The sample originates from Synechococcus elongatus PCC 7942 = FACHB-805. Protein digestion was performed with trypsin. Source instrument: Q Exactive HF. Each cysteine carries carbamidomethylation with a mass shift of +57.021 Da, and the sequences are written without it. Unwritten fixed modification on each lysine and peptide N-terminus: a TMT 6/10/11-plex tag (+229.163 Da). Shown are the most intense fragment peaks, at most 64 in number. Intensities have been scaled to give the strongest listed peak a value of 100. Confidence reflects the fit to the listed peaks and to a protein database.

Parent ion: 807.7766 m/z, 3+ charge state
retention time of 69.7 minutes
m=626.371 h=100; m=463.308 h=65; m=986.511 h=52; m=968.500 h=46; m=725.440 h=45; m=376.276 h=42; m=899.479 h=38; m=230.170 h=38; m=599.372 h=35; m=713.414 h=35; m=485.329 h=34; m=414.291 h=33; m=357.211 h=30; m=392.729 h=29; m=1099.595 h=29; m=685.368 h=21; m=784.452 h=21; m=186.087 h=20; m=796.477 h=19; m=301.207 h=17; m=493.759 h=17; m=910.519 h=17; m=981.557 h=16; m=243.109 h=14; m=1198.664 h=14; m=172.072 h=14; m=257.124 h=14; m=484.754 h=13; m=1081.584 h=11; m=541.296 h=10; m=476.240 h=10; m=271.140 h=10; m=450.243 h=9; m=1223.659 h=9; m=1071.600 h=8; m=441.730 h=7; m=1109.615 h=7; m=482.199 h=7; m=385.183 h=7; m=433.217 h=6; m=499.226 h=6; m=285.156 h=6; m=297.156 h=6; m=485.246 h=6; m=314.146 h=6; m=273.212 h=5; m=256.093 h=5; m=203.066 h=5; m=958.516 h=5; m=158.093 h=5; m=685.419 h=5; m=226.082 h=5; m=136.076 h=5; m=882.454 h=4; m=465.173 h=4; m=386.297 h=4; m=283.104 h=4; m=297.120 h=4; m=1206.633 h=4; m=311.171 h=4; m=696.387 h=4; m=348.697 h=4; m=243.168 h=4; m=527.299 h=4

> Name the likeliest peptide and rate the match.
ALANNADSLVNGAANAVYSK (99%)

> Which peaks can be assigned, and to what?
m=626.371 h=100 y3; m=463.308 h=65 y2; m=986.511 h=52 b8; m=968.500 h=46 b8-H2O; m=725.440 h=45 y4; m=376.276 h=42 y1; m=899.479 h=38 b7; m=230.170 h=38 whole tag; m=599.372 h=35 b4; m=713.414 h=35 b5; m=485.329 h=34 b3; m=414.291 h=33 b2; m=357.211 h=30 unknown; m=392.729 h=29 unknown; m=1099.595 h=29 b9; m=685.368 h=21 unknown; m=784.452 h=21 b6; m=186.087 h=20 int(AN); m=796.477 h=19 y5; m=301.207 h=17 b1; m=493.759 h=17 unknown; m=910.519 h=17 y6; m=981.557 h=16 y7; m=243.109 h=14 int(NGA); m=1198.664 h=14 b10; m=172.072 h=14 int(NG); m=257.124 h=14 int(AAN); m=484.754 h=13 unknown; m=1081.584 h=11 b9-H2O; m=541.296 h=10 unknown; m=476.240 h=10 unknown; m=271.140 h=10 int(VNG); m=450.243 h=9 unknown; m=1223.659 h=9 y10; m=1071.600 h=8 a9; m=441.730 h=7 unknown; m=1109.615 h=7 y9; m=482.199 h=7 unknown; m=385.183 h=7 unknown; m=433.217 h=6 unknown; m=499.226 h=6 unknown; m=285.156 h=6 int(NAV); m=297.156 h=6 unknown; m=485.246 h=6 unknown; m=314.146 h=6 int(NGAA); m=273.212 h=5 a1; m=256.093 h=5 unknown; m=203.066 h=5 int(DS); m=958.516 h=5 a8; m=158.093 h=5 int(AN-CO); m=685.419 h=5 a5; m=226.082 h=5 unknown; m=136.076 h=5 immonium Y; m=882.454 h=4 b7-NH3; m=465.173 h=4 unknown; m=386.297 h=4 a2; m=283.104 h=4 unknown; m=297.120 h=4 unknown; m=1206.633 h=4 y10-NH3; m=311.171 h=4 unknown; m=696.387 h=4 b5-NH3; m=348.697 h=4 unknown; m=243.168 h=4 unknown; m=527.299 h=4 unknown